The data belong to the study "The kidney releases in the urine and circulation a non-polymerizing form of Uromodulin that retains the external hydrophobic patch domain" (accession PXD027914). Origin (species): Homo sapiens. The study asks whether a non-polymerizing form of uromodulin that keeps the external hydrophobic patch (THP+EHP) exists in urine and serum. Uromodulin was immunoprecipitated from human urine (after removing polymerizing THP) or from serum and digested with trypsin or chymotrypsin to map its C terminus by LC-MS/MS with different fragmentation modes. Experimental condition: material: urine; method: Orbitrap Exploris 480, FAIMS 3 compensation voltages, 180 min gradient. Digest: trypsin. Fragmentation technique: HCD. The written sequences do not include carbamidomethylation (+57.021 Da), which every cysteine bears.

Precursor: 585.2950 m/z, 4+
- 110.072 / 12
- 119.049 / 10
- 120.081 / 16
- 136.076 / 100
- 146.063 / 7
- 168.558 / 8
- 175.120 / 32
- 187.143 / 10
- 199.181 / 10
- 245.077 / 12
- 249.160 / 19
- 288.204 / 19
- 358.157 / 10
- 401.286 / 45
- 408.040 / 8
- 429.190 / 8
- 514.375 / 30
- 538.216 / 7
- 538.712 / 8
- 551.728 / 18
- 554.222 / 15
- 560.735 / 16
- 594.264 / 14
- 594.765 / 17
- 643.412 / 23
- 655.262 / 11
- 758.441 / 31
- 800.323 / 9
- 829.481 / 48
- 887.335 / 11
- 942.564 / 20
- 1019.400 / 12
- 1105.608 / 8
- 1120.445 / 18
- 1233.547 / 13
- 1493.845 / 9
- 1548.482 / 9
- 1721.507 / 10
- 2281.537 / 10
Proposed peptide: N(deam)ETHATYSNTLYLADEIIIR
Match probability: 98%
Modifications: deamidation on N1
Theoretical neutral mass: 2337.1489 Da
Precursor error: +0.9 ppm
Explained intensity: 71%
Backbone bonds with an ion: 14 of 19
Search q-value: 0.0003
From protein: Uromodulin (UMOD, P07911)
Location: 396-415
Taxon: Homo sapiens
Order taken from the database: N1-E2, T3-A5, Y7-N9
Ion assignments: 110.072 is immonium H | 136.076 is immonium Y | 175.120 is y1 | 245.077 is b2 | 288.204 is y2 | 401.286 is y3 | 514.375 is y4 | 551.728 is b10-H2O++ | 554.222 is b5 | 560.735 is b10++ | 643.412 is y5 | 655.262 is b6 | 758.441 is y6 | 800.323 is b7-H2O | 829.481 is y7 | 942.564 is y8 | 1019.400 is b9 | 1105.608 is y9 | 1120.445 is b10 | 1233.547 is b11